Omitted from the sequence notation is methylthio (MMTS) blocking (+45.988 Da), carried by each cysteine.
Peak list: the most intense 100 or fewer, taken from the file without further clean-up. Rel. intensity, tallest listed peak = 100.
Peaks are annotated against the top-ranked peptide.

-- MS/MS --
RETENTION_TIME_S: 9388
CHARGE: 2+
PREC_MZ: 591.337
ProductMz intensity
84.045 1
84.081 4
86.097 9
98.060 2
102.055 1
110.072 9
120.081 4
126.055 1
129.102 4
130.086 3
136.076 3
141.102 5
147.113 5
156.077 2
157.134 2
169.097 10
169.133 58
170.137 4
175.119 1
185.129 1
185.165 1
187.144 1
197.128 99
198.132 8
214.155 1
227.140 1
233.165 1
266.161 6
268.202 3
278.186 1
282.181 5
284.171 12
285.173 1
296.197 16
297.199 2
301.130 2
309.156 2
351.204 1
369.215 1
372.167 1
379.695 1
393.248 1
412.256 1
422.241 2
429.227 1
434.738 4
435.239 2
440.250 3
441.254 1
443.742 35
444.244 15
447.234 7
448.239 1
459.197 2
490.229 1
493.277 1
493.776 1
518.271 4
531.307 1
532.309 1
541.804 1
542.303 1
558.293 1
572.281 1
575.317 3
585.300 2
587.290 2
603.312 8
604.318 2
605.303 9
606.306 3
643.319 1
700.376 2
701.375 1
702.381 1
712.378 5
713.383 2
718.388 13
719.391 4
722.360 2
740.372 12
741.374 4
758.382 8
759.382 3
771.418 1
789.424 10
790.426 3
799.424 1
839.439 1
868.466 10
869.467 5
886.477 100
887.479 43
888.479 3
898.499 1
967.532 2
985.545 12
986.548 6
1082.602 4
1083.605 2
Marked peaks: y1 = 147.11; y2 = 284.17; y3 = 447.23; y4 = 518.27; y5 = 605.30; y6 = 718.39; y7 = 789.42; y8 = 886.48; y8(2+) = 443.74; y9 = 985.55; y9(2+) = 493.28; y10 = 1082.60; y10(2+) = 541.80; b2 = 197.13; b3 = 296.20; b4 = 393.25; b9 = 898.50; y1-H2O = 129.10; y1-NH3 = 130.09; y2-H2O = 266.16; y3-H2O = 429.23; y5-H2O = 587.29; y6-H2O = 700.38; y7-H2O = 771.42; y8-H2O = 868.47; y8-H2O(2+) = 434.74; y9-H2O = 967.53; b3-H2O = 278.19; a2 = 169.13; a3 = 268.20; internal PA-CO = 141.10; internal AL-CO = 157.13; internal PA = 169.10; internal AL = 185.13; internal PAL = 282.18; internal YH = 301.13; internal PALS = 369.22; internal AYH = 372.17; internal PALSA = 440.25; internal SAYH = 459.20; internal PALSAY = 603.31; Imm-K-NH3 = 84.08; Imm-L/I = 86.10; Imm-H = 110.07; Imm-Y = 136.08; a2 iso1 = 170.14; b2 iso1 = 198.13; y2 iso1 = 285.17; b3 iso1 = 297.20; y8-H2O(2+) iso1 = 435.24; internal PALSA iso1 = 441.25; y8(2+) iso1 = 444.24; y3 iso1 = 448.24; y9(2+) iso1 = 493.78; y10(2+) iso1 = 542.30; internal PALSAY iso1 = 604.32; y5 iso1 = 606.31; y6-H2O iso1 = 701.38; y6 iso1 = 719.39; y7 iso1 = 790.43; y8-H2O iso1 = 869.47; y8 iso1 = 887.48; y8 iso2 = 888.48; y9 iso1 = 986.55; y10 iso1 = 1083.61
Likeliest peptide: VPVPALSAYHK
Confidence: 0.99
Monoisotopic mass: 1180.6604 Da
Protein's organism: Saccharomyces cerevisiae
Measured neutral mass: 1180.659 Da
Peptide ends: one end was not made by the enzyme

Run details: The sample material stems from Saccharomyces cerevisiae. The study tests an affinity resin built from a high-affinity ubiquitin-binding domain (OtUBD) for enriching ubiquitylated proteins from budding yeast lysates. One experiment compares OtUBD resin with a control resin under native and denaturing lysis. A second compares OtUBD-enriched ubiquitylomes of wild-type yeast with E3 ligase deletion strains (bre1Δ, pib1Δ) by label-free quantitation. Conditions of this sample: material: whole cell lysate, affinity pulldown eluate; medium: YPD; time: mid-exponential phase. Protease: trypsin. The mass spectrometer was Q Exactive.